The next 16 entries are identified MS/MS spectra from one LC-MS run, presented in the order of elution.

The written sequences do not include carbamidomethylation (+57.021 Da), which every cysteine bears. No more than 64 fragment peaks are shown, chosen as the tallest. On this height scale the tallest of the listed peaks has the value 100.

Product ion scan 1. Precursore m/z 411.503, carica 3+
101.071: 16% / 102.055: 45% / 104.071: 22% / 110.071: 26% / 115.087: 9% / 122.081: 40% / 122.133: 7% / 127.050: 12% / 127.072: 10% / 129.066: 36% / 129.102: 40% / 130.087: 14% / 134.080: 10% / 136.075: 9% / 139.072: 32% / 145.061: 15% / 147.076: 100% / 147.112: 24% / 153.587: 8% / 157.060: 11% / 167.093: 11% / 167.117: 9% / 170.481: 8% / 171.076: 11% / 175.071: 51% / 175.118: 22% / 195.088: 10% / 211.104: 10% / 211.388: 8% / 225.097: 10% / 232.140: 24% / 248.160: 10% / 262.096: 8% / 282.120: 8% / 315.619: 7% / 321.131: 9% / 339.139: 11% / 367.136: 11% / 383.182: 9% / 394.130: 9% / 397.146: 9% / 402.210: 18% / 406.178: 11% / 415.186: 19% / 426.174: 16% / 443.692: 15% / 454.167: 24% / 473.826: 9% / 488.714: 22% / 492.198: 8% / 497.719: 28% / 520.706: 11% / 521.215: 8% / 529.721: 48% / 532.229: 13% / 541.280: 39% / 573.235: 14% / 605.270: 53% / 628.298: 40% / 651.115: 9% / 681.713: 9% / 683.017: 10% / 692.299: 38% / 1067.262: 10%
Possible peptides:
  SSGDGHSPM[+15.9949]EGR: 99%
Bonds covered: 8 of 11
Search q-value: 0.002
Measured neutral mass: 1231.487 Da
Assignments: immonium E (102.06); immonium H (110.07); a2 (147.08); b2-H2O (157.06); b2 (175.07); y1 (175.12); y2 (232.14); b6-H2O²⁺ (262.10); internal GHS (282.12); internal GDGH (367.14); internal DGHS (397.15); y7-H2O²⁺ (406.18); y7²⁺ (415.19); y8²⁺ (443.69); y9-H2O²⁺ (492.20); y10-CH4SO²⁺ (497.72); y10-H2O²⁺ (520.71); y10-NH3²⁺ (521.22); y10²⁺ (529.72); y11²⁺ (573.24); y5 (605.27); y6 (692.30)

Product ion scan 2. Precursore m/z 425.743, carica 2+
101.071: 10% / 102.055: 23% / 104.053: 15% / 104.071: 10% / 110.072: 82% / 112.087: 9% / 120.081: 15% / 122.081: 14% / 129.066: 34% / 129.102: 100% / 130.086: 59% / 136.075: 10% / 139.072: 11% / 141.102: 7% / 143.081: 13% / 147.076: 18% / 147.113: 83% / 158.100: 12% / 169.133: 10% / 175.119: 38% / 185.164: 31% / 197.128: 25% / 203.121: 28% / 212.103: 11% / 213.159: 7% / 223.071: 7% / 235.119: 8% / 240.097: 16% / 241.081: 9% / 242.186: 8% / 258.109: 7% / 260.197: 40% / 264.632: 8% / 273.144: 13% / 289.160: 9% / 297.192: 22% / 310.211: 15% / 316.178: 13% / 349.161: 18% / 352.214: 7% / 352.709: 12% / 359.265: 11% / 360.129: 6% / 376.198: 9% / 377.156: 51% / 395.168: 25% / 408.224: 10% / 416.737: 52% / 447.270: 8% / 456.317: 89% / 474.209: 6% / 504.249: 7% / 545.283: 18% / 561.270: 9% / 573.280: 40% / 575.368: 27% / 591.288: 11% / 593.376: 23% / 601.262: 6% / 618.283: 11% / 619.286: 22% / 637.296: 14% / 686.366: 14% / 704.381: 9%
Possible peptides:
  EQHPVLK: 99%
Bonds covered: 5 of 6
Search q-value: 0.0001
Organism: Marchantia polymorpha
Measured neutral mass: 849.471 Da
Assignments: immonium Q (101.07); a1 (102.06); immonium H (110.07); y1-H2O (129.10); y1-NH3 (130.09); y1 (147.11); internal PV-CO (169.13); internal VL-CO (185.16); internal PV (197.13); internal VL (213.16); internal HP (235.12); b2-H2O (240.10); b2-NH3 (241.08); y2-H2O (242.19); b2 (258.11); y2 (260.20); y5²⁺ (297.19); internal PVL (310.21); y6-NH3²⁺ (352.71); y3 (359.27); b3-H2O (377.16); b3 (395.17); p-H2O²⁺ (416.74); internal HPVL (447.27); y4 (456.32); b4-H2O (474.21); b5-H2O (573.28); b5 (591.29); y5 (593.38); b6-H2O (686.37)

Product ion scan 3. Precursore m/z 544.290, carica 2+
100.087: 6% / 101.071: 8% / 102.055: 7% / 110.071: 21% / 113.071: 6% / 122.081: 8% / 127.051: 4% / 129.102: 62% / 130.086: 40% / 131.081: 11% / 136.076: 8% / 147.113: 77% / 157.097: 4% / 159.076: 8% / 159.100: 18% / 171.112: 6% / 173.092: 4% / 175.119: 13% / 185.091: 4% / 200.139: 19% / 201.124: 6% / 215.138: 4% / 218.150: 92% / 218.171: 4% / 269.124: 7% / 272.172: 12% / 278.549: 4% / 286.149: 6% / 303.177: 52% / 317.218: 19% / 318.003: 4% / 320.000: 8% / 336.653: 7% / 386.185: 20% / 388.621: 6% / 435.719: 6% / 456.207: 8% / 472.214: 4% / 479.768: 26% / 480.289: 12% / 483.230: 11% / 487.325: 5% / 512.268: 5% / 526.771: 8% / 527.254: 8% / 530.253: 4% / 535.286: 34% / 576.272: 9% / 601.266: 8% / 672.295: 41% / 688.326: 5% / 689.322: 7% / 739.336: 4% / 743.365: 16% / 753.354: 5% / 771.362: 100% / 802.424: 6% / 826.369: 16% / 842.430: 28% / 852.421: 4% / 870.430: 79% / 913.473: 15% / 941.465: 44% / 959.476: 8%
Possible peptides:
  ERGEEAVVAK: 99%
Bonds covered: 8 of 9
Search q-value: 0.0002
Measured neutral mass: 1086.565 Da
Assignments: a1 (102.06); y1-H2O (129.10); y1-NH3 (130.09); y1 (147.11); internal AV (171.11); y2-H2O (200.14); y2-NH3 (201.12); y2 (218.15); b2-NH3 (269.12); b2 (286.15); y3 (317.22); b6²⁺ (336.65); b7²⁺ (386.19); b8²⁺ (435.72); b4 (472.21); y9²⁺ (479.77); y5 (487.33); p-H2O²⁺ (535.29); b6 (672.30); a7 (743.37); b7-H2O (753.35); b7 (771.36); y8 (802.42); a8 (842.43); b8-H2O (852.42); b8 (870.43); a9 (913.47); b9 (941.47)

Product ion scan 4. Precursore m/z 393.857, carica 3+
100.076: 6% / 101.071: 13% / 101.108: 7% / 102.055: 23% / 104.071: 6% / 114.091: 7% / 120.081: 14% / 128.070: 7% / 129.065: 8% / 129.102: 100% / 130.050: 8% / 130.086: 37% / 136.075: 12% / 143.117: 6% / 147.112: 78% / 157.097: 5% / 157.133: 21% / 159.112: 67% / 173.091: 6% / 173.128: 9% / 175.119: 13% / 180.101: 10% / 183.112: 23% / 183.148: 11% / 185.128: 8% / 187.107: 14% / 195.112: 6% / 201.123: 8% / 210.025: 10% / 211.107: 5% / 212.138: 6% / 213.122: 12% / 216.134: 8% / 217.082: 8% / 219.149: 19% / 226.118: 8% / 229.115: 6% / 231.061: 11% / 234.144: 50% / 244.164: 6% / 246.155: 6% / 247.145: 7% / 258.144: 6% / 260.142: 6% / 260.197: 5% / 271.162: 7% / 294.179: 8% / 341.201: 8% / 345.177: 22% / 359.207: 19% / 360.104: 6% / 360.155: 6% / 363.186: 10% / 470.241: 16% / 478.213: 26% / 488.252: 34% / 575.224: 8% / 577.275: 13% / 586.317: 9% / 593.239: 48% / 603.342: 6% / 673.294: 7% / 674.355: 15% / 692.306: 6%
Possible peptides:
  KMVEVDDESK: 99%
Bonds covered: 8 of 9
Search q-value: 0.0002
Organism: Marchantia polymorpha
Measured neutral mass: 1178.549 Da
Assignments: a1 (101.11); immonium E (102.06); y1-H2O (129.10); y1-NH3 (130.09); y1 (147.11); y3-H2O²⁺ (173.09); y2-H2O (216.13); y2 (234.14); b2 (260.14); b3-H2O (341.20); y3-H2O (345.18); b3 (359.21); internal DDE (360.10); internal MVE (360.16); y3 (363.19); b4-H2O (470.24); y4 (478.21); b4 (488.25); y5-H2O (575.22); y5 (593.24); y6 (692.31)

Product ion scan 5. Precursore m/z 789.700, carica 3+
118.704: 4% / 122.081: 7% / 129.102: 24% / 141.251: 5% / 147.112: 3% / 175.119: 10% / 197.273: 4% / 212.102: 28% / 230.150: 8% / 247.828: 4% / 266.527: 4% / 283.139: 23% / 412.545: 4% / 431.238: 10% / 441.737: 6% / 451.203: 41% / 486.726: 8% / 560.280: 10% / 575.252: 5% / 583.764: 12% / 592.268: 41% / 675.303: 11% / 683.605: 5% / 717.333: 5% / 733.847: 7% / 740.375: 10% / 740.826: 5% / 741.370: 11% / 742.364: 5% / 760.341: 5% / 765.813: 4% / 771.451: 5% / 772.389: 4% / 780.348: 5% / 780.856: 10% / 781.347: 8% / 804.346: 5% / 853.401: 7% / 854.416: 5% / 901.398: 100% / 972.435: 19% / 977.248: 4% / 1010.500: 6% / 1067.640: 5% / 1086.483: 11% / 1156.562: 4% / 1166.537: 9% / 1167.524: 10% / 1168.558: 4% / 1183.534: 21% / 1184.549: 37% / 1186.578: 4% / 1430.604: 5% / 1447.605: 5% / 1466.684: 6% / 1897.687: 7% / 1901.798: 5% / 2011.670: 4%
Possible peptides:
  KTPAGPTNNESSPNAPEDEQQR: 99%
Bonds covered: 11 of 21
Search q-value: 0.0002
Measured neutral mass: 2366.078 Da
Assignments: y1 (175.12); internal PN (212.10); b2 (230.15); internal PNA (283.14); y3 (431.24); y7²⁺ (451.20); y8²⁺ (486.73); y4 (560.28); b12-H2O²⁺ (583.76); y10²⁺ (592.27); y5 (675.30); b15²⁺ (733.85); y6 (804.35); y7 (901.40); y8 (972.44); b10 (1010.50); y9 (1086.48); a12 (1156.56); b12-H2O (1166.54); b12-NH3 (1167.52); y10 (1183.53); b12 (1184.55); b15 (1466.68)

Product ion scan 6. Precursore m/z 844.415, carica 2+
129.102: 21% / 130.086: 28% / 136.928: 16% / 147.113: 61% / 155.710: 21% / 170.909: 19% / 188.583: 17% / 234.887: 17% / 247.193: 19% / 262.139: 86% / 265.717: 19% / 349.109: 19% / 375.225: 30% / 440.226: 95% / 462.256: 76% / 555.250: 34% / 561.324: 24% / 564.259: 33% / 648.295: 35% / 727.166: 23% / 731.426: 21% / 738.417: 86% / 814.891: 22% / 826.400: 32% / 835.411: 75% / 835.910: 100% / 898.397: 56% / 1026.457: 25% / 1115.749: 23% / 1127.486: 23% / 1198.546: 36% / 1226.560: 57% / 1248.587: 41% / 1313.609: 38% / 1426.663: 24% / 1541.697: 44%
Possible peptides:
  RPADGTQGDQTVSIDK: 99%
Bonds covered: 8 of 15
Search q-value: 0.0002
Measured neutral mass: 1686.815 Da
Assignments: y1-H2O (129.10); y1-NH3 (130.09); y1 (147.11); y2 (262.14); y3 (375.23); b4 (440.23); y4 (462.26); b11-H2O²⁺ (555.25); y5 (561.32); b11²⁺ (564.26); b13-H2O²⁺ (648.30); p-H2O²⁺ (835.41); p-NH3²⁺ (835.91); b9 (898.40); b10 (1026.46); b11 (1127.49); b12 (1226.56); y12 (1248.59); b13 (1313.61); b15 (1541.70)

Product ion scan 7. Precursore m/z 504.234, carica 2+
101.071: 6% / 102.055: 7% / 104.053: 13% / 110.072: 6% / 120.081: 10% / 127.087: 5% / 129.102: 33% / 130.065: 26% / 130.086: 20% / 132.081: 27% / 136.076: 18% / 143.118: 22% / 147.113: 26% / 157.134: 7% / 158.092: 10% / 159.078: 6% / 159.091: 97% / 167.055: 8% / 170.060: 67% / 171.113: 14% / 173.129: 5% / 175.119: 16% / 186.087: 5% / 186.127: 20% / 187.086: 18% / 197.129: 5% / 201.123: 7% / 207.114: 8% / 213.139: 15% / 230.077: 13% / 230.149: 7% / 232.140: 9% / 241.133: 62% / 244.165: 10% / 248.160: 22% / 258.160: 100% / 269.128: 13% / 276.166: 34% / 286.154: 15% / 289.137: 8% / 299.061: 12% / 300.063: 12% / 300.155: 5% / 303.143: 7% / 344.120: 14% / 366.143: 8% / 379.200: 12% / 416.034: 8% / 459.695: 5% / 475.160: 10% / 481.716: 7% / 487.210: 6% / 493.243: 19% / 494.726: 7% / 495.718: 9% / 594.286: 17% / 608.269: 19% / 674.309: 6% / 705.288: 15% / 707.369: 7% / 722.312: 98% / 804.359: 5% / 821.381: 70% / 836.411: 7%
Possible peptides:
  WVNDNMTK: 99%
Bonds covered: 7 of 7
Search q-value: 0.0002
Measured neutral mass: 1006.453 Da
Assignments: immonium M (104.05); y1-H2O (129.10); y1-NH3 (130.09); y1 (147.11); immonium W (159.09); internal ND (230.08); y2-H2O (230.15); y2 (248.16); a2 (258.16); b2 (286.15); internal NDN (344.12); y3 (379.20); internal NDNM (475.16); y4 (493.24); p-NH3²⁺ (495.72); y5 (608.27); y6-NH3 (705.29); y6 (722.31); y7-NH3 (804.36); y7 (821.38)

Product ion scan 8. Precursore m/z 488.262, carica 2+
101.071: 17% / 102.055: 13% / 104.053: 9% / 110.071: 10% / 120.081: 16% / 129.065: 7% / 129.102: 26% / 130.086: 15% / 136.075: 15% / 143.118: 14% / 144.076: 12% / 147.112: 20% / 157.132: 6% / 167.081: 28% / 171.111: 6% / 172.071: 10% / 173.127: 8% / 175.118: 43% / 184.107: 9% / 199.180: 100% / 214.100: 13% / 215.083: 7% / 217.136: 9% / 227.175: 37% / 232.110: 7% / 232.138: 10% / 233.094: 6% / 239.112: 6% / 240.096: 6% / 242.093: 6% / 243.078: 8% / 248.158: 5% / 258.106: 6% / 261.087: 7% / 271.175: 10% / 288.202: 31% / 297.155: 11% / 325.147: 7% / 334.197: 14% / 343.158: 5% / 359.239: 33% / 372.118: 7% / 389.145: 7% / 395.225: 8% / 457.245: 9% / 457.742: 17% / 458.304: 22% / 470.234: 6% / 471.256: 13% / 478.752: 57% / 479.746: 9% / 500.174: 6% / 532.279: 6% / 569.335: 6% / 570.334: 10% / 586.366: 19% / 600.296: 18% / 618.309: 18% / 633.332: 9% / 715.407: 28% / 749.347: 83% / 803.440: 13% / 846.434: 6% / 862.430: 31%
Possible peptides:
  ILMEPGSTK: 99%
Bonds covered: 5 of 8
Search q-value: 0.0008
Measured neutral mass: 974.509 Da
Assignments: immonium E (102.06); immonium M (104.05); y1-H2O (129.10); y1-NH3 (130.09); y1 (147.11); a2 (199.18); b2 (227.18); y2 (248.16); internal PGST (343.16); y5-H2O (471.26); p-NH3²⁺ (479.75); y6-H2O (600.30); y6 (618.31); y7 (749.35); y8 (862.43)

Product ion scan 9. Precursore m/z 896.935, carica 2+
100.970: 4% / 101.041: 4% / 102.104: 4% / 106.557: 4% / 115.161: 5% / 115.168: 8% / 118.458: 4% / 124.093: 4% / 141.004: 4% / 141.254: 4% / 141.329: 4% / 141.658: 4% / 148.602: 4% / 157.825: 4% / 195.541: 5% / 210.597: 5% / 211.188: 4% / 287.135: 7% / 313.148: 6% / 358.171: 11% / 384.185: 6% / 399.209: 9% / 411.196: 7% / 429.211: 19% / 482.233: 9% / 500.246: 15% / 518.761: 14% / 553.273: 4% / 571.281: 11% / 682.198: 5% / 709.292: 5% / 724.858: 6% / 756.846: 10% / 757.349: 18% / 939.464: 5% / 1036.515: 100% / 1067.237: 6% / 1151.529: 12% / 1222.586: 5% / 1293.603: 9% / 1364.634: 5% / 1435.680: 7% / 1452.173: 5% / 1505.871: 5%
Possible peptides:
  ASGAAAAAADPPGSALDHSR: 90%
Bonds covered: 9 of 19
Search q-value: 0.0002
Organism: Marchantia polymorpha
Measured neutral mass: 1791.855 Da
Assignments: b4 (287.14); internal PGSA (313.15); b5 (358.17); y3 (399.21); b6-H2O (411.20); b6 (429.21); b7-H2O (482.23); b7 (500.25); y10²⁺ (518.76); b8-H2O (553.27); b8 (571.28); b10 (757.35); y9 (939.46); y10 (1036.52); y11 (1151.53); y12 (1222.59); y13 (1293.60); y14 (1364.63); y15 (1435.68)

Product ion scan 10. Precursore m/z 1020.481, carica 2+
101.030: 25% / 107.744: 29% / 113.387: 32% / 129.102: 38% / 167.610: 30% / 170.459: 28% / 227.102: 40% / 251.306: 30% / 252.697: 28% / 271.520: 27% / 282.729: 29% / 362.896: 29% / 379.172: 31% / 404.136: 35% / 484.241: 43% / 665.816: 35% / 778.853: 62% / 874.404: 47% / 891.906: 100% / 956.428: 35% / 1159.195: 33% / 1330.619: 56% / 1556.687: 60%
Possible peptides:
  KEPEPEPMDIPDEEKEK: 90%
Bonds covered: 5 of 16
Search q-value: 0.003
Organism: Marchantia polymorpha
Measured neutral mass: 2038.947 Da
Assignments: y1-H2O (129.10); internal EP (227.10); b4 (484.24); y11²⁺ (665.82); y13²⁺ (778.85); y7 (874.40); y15²⁺ (891.91); y16²⁺ (956.43); y11 (1330.62); y13 (1556.69)

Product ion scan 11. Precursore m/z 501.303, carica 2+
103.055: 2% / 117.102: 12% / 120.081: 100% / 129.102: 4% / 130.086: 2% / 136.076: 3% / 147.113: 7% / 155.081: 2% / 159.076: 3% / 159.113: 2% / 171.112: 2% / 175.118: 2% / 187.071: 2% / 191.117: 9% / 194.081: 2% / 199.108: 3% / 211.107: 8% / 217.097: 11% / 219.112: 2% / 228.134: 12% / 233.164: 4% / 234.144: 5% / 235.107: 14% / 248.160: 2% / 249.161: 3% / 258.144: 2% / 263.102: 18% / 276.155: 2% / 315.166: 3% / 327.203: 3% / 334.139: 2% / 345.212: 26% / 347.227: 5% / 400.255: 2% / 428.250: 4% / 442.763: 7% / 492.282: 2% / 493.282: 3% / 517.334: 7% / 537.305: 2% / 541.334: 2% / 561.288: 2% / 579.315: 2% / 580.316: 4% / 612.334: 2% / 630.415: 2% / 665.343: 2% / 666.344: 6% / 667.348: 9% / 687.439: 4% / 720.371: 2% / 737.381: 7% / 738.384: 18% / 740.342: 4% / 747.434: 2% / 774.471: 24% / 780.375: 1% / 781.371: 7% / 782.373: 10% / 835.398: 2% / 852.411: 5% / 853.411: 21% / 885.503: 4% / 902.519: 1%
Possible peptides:
  VQSGIGLISK: 99%
Bonds covered: 8 of 9
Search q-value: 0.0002
Measured neutral mass: 1000.591 Da
Assignments: y1-H2O (129.10); y1-NH3 (130.09); y1 (147.11); b2-NH3 (211.11); b2 (228.13); y2 (234.14); internal SGI (258.14); b3 (315.17); y3 (347.23); y9-H2O²⁺ (442.76); y5 (517.33); y6 (630.42); y7 (687.44); y8 (774.47); y9-NH3 (885.50); y9 (902.52)
Likely also present: FDASSFPTK/2 at m/z 500.24, with y2 (248.16); b2 (263.10); b3 (334.14); y3 (345.21); y4 (492.28); y5 (579.32); y6 (666.34); y7 (737.38); y8 (852.41)

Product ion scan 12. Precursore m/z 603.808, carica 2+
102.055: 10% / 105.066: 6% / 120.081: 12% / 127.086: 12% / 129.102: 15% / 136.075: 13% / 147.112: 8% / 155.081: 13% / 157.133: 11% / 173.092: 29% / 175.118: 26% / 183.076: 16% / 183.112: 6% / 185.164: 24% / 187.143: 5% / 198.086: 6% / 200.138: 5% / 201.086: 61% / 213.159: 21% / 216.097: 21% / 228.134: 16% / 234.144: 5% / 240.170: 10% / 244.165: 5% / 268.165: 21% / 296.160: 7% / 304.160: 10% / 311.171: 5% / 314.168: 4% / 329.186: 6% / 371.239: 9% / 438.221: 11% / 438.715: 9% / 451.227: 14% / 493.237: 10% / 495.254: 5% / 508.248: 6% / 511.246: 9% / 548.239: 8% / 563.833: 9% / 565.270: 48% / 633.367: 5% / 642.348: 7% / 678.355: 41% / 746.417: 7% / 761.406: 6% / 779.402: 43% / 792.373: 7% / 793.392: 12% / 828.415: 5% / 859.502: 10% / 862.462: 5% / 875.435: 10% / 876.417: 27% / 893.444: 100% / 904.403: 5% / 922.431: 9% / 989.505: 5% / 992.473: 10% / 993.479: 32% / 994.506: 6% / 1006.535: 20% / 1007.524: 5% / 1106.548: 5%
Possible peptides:
  EAINTLNFER: 99%
Bonds covered: 8 of 9
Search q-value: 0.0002
Organism: Marchantia polymorpha
Measured neutral mass: 1205.601 Da
Assignments: a1 (102.06); immonium F (120.08); a2 (173.09); y1 (175.12); b2-H2O (183.08); internal NT-H2O (198.09); internal IN-CO (200.14); b2 (201.09); internal NT (216.10); internal IN (228.13); b3-H2O (296.16); y2 (304.16); b3 (314.17); y7-H2O²⁺ (438.22); y7-NH3²⁺ (438.72); y3 (451.23); y8-NH3²⁺ (495.25); b5-H2O (511.25); y4-NH3 (548.24); y4 (565.27); b6 (642.35); y5 (678.36); y6 (779.40); y7-H2O (875.44); y7-NH3 (876.42); y7 (893.44); y8-NH3 (989.51); y8 (1006.54)

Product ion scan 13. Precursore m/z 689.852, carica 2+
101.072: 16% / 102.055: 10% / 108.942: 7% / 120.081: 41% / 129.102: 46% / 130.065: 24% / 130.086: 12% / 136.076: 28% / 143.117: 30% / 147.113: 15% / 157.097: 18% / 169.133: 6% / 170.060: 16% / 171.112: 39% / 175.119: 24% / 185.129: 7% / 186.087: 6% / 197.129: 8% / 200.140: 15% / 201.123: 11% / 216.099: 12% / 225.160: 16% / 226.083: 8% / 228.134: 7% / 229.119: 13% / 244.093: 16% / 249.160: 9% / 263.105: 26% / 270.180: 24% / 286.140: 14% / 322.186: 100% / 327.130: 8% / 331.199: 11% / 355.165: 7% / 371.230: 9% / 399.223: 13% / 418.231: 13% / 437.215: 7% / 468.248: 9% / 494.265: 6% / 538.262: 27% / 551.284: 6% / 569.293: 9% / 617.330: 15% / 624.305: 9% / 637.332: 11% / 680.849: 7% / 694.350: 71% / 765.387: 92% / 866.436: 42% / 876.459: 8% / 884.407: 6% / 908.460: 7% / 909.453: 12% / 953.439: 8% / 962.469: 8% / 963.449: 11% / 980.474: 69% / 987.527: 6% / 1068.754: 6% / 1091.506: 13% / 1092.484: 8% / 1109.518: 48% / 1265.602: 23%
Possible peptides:
  IGVENTAGVTDFR: 99%
Bonds covered: 12 of 12
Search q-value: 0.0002
Measured neutral mass: 1377.689 Da
Assignments: immonium E (102.06); immonium F (120.08); internal GV-CO (129.10); a2 (143.12); internal GV (157.10); b2 (171.11); y1 (175.12); internal VT (201.12); internal NT (216.10); internal EN-H2O (226.08); internal AGV (228.13); internal VE (229.12); internal EN (244.09); b3 (270.18); internal GVE (286.14); y2 (322.19); a4 (371.23); b4 (399.22); y3 (437.22); y4 (538.26); y12-H2O²⁺ (624.31); y5 (637.33); p-H2O²⁺ (680.85); y6 (694.35); y7 (765.39); y8 (866.44); y9-H2O (962.47); y9-NH3 (963.45); y9 (980.47); y10-H2O (1091.51); y10-NH3 (1092.48); y10 (1109.52); y12 (1265.60)

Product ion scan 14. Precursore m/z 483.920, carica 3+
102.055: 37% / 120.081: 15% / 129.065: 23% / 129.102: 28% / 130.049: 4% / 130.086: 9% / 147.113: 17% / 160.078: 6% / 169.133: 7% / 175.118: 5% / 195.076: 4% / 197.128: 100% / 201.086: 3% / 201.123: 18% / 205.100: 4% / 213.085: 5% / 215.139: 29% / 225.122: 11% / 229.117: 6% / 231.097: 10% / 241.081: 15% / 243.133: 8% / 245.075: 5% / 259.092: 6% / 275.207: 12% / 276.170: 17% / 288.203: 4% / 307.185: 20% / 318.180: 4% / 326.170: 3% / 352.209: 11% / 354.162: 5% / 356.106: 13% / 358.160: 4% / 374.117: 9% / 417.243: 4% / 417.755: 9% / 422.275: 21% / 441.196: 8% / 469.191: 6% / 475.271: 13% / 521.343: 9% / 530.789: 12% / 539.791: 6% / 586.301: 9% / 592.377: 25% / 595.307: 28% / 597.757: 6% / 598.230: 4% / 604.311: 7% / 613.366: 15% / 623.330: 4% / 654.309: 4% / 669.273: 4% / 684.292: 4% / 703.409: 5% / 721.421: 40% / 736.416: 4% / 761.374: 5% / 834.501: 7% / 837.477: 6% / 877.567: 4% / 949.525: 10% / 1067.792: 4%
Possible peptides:
  EIEEDIEAVFKK: 99%
Bonds covered: 10 of 11
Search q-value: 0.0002
Measured neutral mass: 1448.738 Da
Assignments: a1 (102.06); immonium F (120.08); y1-H2O (129.10); y1-NH3 (130.09); y1 (147.11); internal EA (201.09); internal DI-CO (201.12); a2 (215.14); b2-H2O (225.12); internal DI (229.12); internal EE-CO (231.10); internal EE-H2O (241.08); b2 (243.13); internal ED (245.08); internal EE (259.09); y2 (275.21); internal FK (276.17); internal AVF (318.18); y6-H2O²⁺ (352.21); b3-H2O (354.16); internal EED-H2O (356.11); internal EDI (358.16); internal EED (374.12); y7²⁺ (417.76); y3 (422.28); y8²⁺ (475.27); y4 (521.34); y9-H2O²⁺ (530.79); y9²⁺ (539.79); y5 (592.38); y10-H2O²⁺ (595.31); b5-H2O (598.23); y10²⁺ (604.31); y6-H2O (703.41); y6 (721.42); y7 (834.50); y8 (949.53)

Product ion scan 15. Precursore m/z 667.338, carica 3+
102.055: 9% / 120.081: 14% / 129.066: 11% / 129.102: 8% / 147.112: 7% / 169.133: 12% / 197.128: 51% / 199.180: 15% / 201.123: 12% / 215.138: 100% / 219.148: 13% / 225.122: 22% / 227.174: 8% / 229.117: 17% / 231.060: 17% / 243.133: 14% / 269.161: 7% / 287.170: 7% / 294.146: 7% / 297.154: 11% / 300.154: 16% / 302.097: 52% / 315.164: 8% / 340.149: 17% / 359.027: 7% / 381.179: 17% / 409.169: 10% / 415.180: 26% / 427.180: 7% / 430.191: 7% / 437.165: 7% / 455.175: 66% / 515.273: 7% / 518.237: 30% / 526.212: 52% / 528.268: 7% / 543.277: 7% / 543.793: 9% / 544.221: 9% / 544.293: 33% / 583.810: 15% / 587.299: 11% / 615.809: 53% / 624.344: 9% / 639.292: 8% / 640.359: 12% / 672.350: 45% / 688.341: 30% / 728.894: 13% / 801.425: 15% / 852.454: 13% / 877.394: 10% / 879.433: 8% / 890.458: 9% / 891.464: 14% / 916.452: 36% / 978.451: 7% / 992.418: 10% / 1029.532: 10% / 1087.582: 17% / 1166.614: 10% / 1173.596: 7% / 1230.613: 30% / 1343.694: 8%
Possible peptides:
  EIDDALLGGSIDIAVHSM[+15.9949]K: 99%
Bonds covered: 13 of 18
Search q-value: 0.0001
Organism: Marchantia polymorpha
Measured neutral mass: 1998.992 Da
Assignments: a1 (102.06); y1-H2O (129.10); y1 (147.11); internal LL-CO (199.18); internal SI (201.12); a2 (215.14); b2-H2O (225.12); internal LL (227.17); internal ID (229.12); internal DD (231.06); b2 (243.13); y2 (294.15); y5-H2O²⁺ (300.15); internal DDA (302.10); internal LGGS (315.16); b3-H2O (340.15); y3 (381.18); internal IDDA (415.18); b4-H2O (455.18); y9²⁺ (515.27); y4 (518.24); b5-H2O (526.21); b5 (544.22); y12-CH4SO²⁺ (583.81); y11²⁺ (587.30); y12²⁺ (615.81); y6-CH4SO (624.34); b6-H2O (639.29); y13²⁺ (672.35); y6 (688.34); y14²⁺ (728.89); y7 (801.43); y8-CH4SO (852.45); y17²⁺ (879.43); y8 (916.45); y9 (1029.53); y12-CH4SO (1166.61); y11 (1173.60); y12 (1230.61); y13 (1343.69)

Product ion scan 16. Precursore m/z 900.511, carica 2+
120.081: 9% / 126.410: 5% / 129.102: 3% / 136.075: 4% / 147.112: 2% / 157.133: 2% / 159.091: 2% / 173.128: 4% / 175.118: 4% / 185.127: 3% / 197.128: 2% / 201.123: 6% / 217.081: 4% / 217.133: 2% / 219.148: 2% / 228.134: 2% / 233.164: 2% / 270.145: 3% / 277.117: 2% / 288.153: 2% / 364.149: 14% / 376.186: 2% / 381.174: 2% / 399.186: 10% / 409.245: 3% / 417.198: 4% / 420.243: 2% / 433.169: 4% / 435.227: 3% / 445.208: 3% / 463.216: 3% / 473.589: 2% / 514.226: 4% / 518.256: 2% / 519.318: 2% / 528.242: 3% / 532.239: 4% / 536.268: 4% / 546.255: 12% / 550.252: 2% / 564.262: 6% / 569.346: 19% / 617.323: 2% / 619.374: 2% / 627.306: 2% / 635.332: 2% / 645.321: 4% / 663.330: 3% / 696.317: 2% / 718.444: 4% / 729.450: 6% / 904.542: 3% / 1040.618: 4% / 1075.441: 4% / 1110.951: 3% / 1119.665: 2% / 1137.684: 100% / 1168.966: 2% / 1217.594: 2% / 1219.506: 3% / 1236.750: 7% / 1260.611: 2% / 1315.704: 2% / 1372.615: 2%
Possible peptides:
  SISEFVPPTLPIVSVSK: 99%
Bonds covered: 10 of 16
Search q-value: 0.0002
Organism: Marchantia polymorpha
Measured neutral mass: 1799.007 Da
Assignments: immonium F (120.08); y1-H2O (129.10); y1 (147.11); a2 (173.13); internal VP (197.13); b2 (201.12); internal SE (217.08); b3-H2O (270.15); internal EF (277.12); b3 (288.15); internal SEF (364.15); internal EFV (376.19); b4-H2O (399.19); internal PPTL (409.25); b4 (417.20); y4 (420.24); internal SEFV (463.22); y5 (519.32); a5 (536.27); b5-H2O (546.26); b5 (564.26); y11²⁺ (569.35); internal PPTLPI (619.37); b6-H2O (645.32); b6 (663.33); y7 (729.45); y10 (1040.62); y11-H2O (1119.67); y11 (1137.68); y12 (1236.75)

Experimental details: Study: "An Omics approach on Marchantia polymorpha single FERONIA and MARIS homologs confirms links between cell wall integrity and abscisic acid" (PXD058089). In terms of species, the sample is from Marchantia polymorpha. Conditions of this sample: run type: fraction series; material: thallus with rhizoids; pooled conditions: Tak-1, Tak-2, Mpfer-1, Mpmri-1; extract: strong cation exchange fractionation; fraction: SCX fraction 6. Enzyme used for proteolysis: trypsin. Instrument: Q Exactive Plus (fragmentation by HCD).